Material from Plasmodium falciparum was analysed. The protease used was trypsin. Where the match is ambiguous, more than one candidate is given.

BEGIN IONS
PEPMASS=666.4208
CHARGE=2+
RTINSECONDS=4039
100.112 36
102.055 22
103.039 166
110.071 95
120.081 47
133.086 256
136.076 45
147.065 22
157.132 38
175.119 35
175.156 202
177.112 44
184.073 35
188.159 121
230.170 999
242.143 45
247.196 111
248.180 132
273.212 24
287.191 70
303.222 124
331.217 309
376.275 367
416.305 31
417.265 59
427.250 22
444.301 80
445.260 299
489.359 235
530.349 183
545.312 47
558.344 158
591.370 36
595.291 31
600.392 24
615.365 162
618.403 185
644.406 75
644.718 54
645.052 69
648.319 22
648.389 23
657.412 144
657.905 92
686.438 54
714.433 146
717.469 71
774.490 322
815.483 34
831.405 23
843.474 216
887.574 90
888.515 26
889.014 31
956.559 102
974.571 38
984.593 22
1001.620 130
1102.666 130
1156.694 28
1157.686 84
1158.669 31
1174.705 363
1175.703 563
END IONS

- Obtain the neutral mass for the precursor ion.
  1330.827 Da [(m/z − 1.00728) × 2].

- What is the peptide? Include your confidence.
  [TMT6plex]-TNIGVELK[TMT6plex]
Match probability: 0.99

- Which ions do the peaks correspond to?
  230.170 is tag ion; 376.275 is y1+; 774.490 is y5+; 331.217 is b1+; 445.260 is b2+; 489.359 is y2+; 843.474 is b6+; 618.403 is y3+; 530.349 is a3+; 615.365 is b4+; 558.344 is b3+; 714.433 is b5+; 657.412 is precursor-H2O++; 1001.620 is y7+; 303.222 is a1+; 956.559 is b7+; 657.905 is precursor-NH3++; 887.574 is y6+; 717.469 is y4+; 417.265 is a2+; 686.438 is a5+; 815.483 is a6+; 600.392 is y3-H2O+; 102.055 is imm(E); 427.250 is b2-H2O+; 984.593 is y7-NH3+

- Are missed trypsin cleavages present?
  No missed cleavages.